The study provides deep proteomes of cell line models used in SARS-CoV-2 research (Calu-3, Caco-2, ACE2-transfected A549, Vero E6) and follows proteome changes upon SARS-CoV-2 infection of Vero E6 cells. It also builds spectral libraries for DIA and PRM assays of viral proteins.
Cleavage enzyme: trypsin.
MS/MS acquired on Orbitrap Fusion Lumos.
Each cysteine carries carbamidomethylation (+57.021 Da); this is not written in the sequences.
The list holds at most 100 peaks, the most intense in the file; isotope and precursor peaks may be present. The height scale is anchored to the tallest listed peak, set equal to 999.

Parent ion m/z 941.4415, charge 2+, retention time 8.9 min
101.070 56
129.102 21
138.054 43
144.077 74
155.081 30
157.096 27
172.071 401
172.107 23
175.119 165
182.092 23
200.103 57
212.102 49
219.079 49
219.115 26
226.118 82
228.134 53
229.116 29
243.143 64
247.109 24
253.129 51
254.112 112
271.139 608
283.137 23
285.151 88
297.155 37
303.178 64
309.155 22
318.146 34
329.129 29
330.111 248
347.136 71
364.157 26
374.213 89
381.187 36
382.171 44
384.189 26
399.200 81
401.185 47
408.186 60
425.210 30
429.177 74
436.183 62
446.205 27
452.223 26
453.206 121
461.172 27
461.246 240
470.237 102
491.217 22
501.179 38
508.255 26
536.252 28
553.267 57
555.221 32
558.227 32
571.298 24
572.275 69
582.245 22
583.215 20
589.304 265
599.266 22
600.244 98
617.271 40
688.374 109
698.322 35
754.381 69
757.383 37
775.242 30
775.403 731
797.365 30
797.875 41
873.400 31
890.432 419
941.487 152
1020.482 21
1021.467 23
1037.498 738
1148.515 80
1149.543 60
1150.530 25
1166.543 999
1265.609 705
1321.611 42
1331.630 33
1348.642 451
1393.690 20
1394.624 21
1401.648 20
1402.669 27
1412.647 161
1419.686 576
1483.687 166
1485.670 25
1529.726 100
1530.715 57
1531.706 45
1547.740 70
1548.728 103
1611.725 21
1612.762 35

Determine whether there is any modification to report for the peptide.
Yes. Modification(s): oxidation on M6.

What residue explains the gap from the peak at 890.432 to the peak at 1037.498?
Taking the difference yields 147.066, in agreement with phenylalanine (F), residue mass 147.068.

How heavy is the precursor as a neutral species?
Subtract 1.00728 from the m/z and multiply the result by 2: 1880.868 Da.

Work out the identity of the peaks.
175.119 (y1 +R), 303.178 (y2 +Q), 374.213 (y3 +A), 461.246 (y4 +S), 589.304 (y5 +Q), 688.374 (y6 +V), 775.403 (y7 +S), 890.432 (y8 +D), 1037.498 (y9 +F), 1166.543 (y10 +E), 1265.609 (y11 +V), 1412.647 (y12 +M(+15.99)), 1483.687 (y13 +A), 172.071 (b2 +NG), 271.139 (b3 +V), 399.200 (b4 +Q), 470.237 (b5 +A), 617.271 (b6 +M(+15.99)), 571.298 (y5-H2O), 572.275 (y5-NH3), 873.400 (y8-NH3), 1020.482 (y9-NH3), 1348.642 (y12-CH4SO), 1394.624 (y12-H2O), 1419.686 (y13-CH4SO), 1547.740 (y14-CH4SO), 797.365 (y14-H2O²⁺), 253.129 (b3-H2O), 254.112 (b3-NH3), 381.187 (b4-H2O), 382.171 (b4-NH3), 452.223 (b5-H2O), 453.206 (b5-NH3), 599.266 (b6-H2O), 600.244 (b6-NH3), 698.322 (b7-H2O), 144.077 (a2), 243.143 (a3), 129.102 (int GV-CO), 157.096 (int GV), 172.107 (int QA-CO), 200.103 (int QA), 219.079 (int AM(+15.99)), 219.115 (int M(+15.99)V-CO), 228.134 (int VQ), 229.116 (int VE), 247.109 (int M(+15.99)V), 318.146 (int AM(+15.99)V), 347.136 (int QAM(+15.99)), 446.205 (int VQAM(+15.99)), 491.217 (int VEFD), 101.070 (Imm-Q)

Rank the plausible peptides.
NGVQAM(+15.99)VEFDSVQSAQR [99%]

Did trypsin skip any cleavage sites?
Missed sites: 0.